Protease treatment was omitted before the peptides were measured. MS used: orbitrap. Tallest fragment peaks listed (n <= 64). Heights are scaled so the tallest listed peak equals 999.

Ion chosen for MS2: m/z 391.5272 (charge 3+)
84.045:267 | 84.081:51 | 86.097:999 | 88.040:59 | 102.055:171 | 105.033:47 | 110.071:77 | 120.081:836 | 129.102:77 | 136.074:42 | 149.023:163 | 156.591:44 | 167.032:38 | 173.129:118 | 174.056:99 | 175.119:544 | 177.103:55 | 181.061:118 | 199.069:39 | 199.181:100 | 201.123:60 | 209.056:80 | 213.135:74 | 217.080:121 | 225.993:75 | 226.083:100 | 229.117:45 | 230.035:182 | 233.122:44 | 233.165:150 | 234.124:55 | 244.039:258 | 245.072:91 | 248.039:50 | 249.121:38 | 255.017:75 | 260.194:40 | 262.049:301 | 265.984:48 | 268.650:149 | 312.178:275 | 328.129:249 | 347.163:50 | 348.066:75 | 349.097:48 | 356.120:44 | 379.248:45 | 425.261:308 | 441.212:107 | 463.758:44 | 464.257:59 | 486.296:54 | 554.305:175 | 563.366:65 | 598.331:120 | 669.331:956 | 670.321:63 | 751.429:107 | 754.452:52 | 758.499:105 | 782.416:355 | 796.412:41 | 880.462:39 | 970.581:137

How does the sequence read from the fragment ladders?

The precursor is at m/z 391.5272, its charge is 3+, and its neutral mass is 1171.560 Da.

The y ions, taken from the C-terminus, build up from water plus a proton (19.018):
y1 175.119: +156.101 = R
y2 312.178: +137.059 = H
y3 425.261: +113.083 = L/I
y4 554.305: +129.044 = E
y5 669.331: +115.026 = D
y6 782.416: +113.085 = L/I
Spacing between the final y ion and MH+: 390.15 = a gap (residues unknown)

Result: <390.15>LDELHR, incomplete where a mass is shown. Mass does not tell L from I, so L stands for either.

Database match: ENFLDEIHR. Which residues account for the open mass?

390.15 Da is ENF, whose residues add up to 390.154.
Calculated mass 1171.562 Da; observed 1171.560 Da.

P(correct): 99%
Explained peaks:
84.045  imm. E-H2O
86.097  imm. L/I
88.040  imm. D
102.055  a1+
110.071  imm. H
120.081  imm. F
156.591  y2++
175.119  y1+
201.123  internal LD-CO
213.135  y3++
226.083  b2-H2O+
229.117  internal LD
268.650  y4-H2O++
312.178  y2+
425.261  y3+
554.305  y4+
669.331  y5+
782.416  y6+